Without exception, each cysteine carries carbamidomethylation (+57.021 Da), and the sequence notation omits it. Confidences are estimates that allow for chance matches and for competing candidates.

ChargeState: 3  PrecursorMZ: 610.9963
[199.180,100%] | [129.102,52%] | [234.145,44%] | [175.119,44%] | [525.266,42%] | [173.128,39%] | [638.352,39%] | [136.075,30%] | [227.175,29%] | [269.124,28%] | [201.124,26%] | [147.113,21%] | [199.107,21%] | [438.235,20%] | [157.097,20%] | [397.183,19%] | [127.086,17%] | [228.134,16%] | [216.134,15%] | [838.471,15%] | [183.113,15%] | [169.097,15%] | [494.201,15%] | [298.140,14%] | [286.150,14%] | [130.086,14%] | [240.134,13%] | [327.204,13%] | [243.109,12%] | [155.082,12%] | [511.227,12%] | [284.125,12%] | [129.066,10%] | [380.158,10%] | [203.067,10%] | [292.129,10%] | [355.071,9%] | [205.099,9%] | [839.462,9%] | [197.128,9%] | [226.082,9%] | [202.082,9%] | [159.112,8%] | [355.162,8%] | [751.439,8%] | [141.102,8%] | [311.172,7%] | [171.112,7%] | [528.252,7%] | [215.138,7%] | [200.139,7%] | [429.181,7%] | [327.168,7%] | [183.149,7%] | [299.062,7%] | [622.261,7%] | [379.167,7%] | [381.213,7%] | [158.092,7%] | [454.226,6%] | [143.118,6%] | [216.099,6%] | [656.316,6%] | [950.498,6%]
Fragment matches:
* 147.113 = y1 +K
* 234.145 = y2 +S
* 381.213 = y3 +F
* 438.235 = y4 +G
* 525.266 = y5 +S
* 638.352 = y6 +L
* 751.439 = y7 +I
* 838.471 = y8 +S
* 227.175 = b2 +LL
* 129.102 = y1-H2O
* 130.086 = y1-NH3
* 216.134 = y2-H2O
* 199.180 = a2
* 269.124 = int. PGN
* 292.129 = int. SGF
* 397.183 = int. PGNQ
* 511.227 = int. PGNQN
Best candidate: LLPGNQNQQSILSGFSK
Certainty: very strong, 99%
Elemental formula: C80H131N23O26; Theoretical neutral mass: 1829.9636 Da; Precursor error: +1.9 ppm; Matched intensity: 45%; Bond coverage: 9 of 16

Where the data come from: Cleaved with trypsin. Fragmentation used: HCD.